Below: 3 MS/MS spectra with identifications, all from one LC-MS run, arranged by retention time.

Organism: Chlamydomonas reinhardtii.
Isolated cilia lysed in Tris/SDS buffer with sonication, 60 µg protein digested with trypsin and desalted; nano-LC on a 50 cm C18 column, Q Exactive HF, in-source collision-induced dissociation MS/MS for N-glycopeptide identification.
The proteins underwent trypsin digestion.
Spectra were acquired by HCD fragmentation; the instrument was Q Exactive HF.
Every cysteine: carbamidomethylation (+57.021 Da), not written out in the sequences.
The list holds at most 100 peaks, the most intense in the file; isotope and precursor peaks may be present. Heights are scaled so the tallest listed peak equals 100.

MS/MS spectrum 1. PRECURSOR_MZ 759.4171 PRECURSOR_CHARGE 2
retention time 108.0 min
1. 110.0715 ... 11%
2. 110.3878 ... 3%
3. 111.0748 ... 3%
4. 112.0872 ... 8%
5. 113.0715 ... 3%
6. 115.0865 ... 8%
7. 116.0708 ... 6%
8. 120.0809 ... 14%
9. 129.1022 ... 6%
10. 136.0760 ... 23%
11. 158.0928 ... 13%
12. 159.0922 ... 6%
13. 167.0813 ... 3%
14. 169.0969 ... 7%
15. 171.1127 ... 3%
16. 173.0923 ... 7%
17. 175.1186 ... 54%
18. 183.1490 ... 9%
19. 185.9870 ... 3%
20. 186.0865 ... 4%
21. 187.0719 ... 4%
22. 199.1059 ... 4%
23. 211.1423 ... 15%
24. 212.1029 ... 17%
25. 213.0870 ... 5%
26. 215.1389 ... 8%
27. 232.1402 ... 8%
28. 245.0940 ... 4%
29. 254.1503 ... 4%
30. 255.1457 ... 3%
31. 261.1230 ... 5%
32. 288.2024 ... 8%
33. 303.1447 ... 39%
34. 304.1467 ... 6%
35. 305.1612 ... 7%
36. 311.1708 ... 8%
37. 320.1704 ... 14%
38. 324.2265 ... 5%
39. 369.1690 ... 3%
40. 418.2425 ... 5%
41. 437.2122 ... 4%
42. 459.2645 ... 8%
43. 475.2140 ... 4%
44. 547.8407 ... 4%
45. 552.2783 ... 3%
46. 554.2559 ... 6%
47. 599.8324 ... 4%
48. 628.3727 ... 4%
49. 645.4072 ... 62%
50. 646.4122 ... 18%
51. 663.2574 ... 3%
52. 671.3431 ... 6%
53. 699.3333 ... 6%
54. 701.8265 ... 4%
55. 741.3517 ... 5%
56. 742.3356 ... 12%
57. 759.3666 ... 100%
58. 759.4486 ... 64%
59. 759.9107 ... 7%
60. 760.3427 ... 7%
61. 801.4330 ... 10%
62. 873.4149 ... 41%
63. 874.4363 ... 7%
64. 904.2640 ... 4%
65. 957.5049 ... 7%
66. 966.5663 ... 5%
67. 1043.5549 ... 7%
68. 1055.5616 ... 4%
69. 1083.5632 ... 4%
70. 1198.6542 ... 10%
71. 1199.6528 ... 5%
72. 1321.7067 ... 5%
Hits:
1. YRPNVQDPLLFR: very likely, 90%
Precursor error: +3.0 ppm
Share of listed intensity explained: 50%
Peak annotations: 645.4072 y5, 175.1186 y1, 873.4149 b7, 303.1447 b2-NH3, 136.0760 imm(Y), 646.4122 y5 isotope, 212.1029 int(PN), 211.1423 int(PL), 120.0809 imm(F), 320.1704 b2, 158.0928 y1-NH3, 1198.6542 y10, 183.1490 int(PL-CO), 112.0872 imm(R-NH3), 311.1708 int(PNV), 305.1612 y2-NH3, 554.2559 int(PNVQD), 304.1467 b2-NH3 isotope, 1199.6528 y10 isotope, 213.0870 int(DP), 418.2425 y3-NH3, 324.2265 int(PLL), 599.8324 y10²⁺, 628.3727 y5-NH3, 1055.5616 a9, 437.2122 b7²⁺, 1083.5632 b9

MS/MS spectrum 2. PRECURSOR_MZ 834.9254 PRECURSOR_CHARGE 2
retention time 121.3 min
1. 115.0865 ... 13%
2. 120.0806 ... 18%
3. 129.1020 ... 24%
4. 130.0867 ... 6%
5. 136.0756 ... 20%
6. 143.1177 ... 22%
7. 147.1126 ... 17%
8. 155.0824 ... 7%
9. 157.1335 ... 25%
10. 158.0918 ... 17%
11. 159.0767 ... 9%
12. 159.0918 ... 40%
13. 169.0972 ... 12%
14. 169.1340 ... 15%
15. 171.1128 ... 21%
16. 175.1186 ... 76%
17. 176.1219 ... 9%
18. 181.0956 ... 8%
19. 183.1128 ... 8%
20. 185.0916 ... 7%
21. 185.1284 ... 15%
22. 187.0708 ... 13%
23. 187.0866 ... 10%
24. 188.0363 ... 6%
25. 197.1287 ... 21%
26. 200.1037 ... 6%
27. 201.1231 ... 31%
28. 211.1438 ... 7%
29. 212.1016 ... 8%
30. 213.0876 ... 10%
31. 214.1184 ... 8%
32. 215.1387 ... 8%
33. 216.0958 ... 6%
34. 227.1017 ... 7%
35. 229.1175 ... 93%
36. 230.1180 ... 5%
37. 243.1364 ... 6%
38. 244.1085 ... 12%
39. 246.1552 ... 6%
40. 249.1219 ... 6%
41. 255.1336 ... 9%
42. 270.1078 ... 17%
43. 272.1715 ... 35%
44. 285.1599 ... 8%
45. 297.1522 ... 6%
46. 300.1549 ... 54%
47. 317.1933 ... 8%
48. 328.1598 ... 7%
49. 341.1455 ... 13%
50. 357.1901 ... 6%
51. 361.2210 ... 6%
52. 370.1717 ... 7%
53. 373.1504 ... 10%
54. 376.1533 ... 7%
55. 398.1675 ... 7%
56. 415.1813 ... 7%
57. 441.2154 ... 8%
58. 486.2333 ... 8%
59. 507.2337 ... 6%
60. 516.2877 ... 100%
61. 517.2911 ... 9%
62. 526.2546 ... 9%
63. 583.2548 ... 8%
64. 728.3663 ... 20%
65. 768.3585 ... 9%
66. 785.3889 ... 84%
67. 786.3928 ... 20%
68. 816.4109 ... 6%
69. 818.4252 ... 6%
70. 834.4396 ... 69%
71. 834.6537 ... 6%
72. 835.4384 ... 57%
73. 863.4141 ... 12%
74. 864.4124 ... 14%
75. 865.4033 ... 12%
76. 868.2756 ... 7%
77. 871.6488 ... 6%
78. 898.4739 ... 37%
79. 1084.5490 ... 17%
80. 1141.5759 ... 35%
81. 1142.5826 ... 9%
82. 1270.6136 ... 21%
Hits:
1. LDAVEGWLGPDGAAAAR: near certain, 99%
Precursor error: +5.7 ppm
Share of listed intensity explained: 60%
Peak annotations: 516.2877 y6, 229.1175 b2, 785.3889 y9, 175.1186 y1, 300.1549 b3, 159.0918 imm(W), 898.4739 y10, 1141.5759 y12, 201.1231 a2, 143.1177 int(AV-CO), 1270.6136 y13, 171.1128 int(AV), 728.3663 y8, 786.3928 y9 isotope, 158.0918 y1-NH3, 270.1078 int(GPD), 1084.5490 y11, 187.0708 int(DA), 341.1455 int(PDGA), 244.1085 int(GW), 213.0876 int(PD), 373.1504 int(EGW), 517.2911 y6 isotope, 176.1219 y1 isotope, 1142.5826 y12 isotope, 159.0767 int(DA-CO), 768.3585 y9-NH3, 486.2333 int(EGWL), 214.1184 int(AAA), 317.1933 y3, 155.0824 int(GP), 185.0916 int(PD-CO), 415.1813 int(DAVE), 357.1901 int(GWL), 246.1552 y2, 200.1037 int(GAA), 230.1180 b2 isotope

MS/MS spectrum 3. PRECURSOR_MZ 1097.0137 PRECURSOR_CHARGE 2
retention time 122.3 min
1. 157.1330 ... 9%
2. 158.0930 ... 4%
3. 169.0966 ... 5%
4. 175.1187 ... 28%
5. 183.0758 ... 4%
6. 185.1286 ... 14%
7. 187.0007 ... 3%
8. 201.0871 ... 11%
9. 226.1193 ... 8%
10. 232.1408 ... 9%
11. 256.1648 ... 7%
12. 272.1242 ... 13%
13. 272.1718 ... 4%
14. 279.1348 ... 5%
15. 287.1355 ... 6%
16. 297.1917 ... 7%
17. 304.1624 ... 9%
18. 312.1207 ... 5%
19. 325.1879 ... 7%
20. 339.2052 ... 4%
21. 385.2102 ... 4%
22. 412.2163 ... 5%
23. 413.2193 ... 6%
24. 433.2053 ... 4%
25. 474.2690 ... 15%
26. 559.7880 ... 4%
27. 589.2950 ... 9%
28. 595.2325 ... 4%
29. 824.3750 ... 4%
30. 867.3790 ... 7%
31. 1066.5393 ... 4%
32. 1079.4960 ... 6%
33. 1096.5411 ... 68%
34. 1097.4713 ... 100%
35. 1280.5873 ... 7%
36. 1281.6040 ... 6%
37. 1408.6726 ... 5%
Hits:
1. ALAEAEAEQWQVYDDAVER: near certain, 99%
Precursor error: +4.9 ppm
Share of listed intensity explained: 36%
Peak annotations: 175.1187 y1, 474.2690 y4, 185.1286 b2, 272.1242 int(AEA), 201.0871 int(AE), 304.1624 y2, 157.1330 a2, 589.2950 y5, 867.3790 y7, 1280.5873 y10, 256.1648 b3, 287.1355 y2-NH3, 1408.6726 y11, 183.0758 int(AE-H2O), 385.2102 b4, 158.0930 y1-NH3